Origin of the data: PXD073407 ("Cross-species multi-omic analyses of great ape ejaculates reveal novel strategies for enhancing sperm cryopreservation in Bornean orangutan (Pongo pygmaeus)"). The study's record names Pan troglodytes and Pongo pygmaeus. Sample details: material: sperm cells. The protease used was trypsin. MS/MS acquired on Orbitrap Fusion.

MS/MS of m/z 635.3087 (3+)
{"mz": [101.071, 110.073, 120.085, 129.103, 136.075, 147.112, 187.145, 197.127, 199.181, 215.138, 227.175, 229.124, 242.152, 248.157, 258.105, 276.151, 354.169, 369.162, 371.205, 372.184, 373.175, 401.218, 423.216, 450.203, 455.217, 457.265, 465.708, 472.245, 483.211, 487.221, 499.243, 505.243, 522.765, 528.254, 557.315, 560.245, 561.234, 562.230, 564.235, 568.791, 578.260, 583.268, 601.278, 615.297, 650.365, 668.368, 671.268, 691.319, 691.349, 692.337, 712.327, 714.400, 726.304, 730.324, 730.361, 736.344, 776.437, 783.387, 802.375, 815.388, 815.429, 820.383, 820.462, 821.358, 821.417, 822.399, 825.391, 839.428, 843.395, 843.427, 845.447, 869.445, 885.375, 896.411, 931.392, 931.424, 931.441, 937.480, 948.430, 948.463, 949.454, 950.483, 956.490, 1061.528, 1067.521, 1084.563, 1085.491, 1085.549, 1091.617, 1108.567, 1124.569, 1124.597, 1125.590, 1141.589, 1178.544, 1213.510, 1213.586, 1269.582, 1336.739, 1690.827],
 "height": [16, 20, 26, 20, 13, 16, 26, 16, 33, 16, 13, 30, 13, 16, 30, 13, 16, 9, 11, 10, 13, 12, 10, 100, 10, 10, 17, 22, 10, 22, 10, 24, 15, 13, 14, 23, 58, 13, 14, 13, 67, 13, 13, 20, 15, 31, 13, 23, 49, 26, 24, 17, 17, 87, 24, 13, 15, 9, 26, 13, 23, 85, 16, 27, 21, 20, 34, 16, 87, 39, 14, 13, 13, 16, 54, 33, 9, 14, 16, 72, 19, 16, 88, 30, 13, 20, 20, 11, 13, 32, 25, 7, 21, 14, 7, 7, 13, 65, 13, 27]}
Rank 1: DKEVEELLQEIQC[+71.0371]EK
Confidence: probable, 90%
Calculated monoisotopic mass: 1902.9245 Da; Precursor error: -10.6 ppm; Backbone bonds with an ion: 12 of 14; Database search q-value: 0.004; Neutral mass: 1902.904 Da
Assigned peaks:
m/z 101.071: immonium Q
m/z 129.103: y(1)-H2O
m/z 147.112: y(1)
m/z 199.181: internal LL-CO
m/z 227.175: internal LL
m/z 242.152: internal LQ
m/z 276.151: y(2)
m/z 373.175: b(3)
m/z 450.203: y(3)
m/z 455.217: b(4)-NH3
m/z 472.245: b(4)
m/z 522.765: y(8)-NH3++
m/z 560.245: y(4)-H2O
m/z 561.234: y(4)-NH3
m/z 578.260: y(4)
m/z 583.268: b(5)-H2O
m/z 601.278: b(5)
m/z 691.349: y(5)
m/z 712.327: b(6)-H2O
m/z 730.324: b(6)
m/z 802.375: y(6)-H2O
m/z 820.383: y(6)
m/z 822.399: y(13)-NH3++
m/z 825.391: b(7)-H2O
m/z 843.395: b(7)
m/z 931.424: y(7)-NH3
m/z 948.430: y(7)
m/z 956.490: b(8)
m/z 1061.528: y(8)
m/z 1067.521: b(9)-NH3
m/z 1084.563: b(9)
m/z 1213.586: b(10)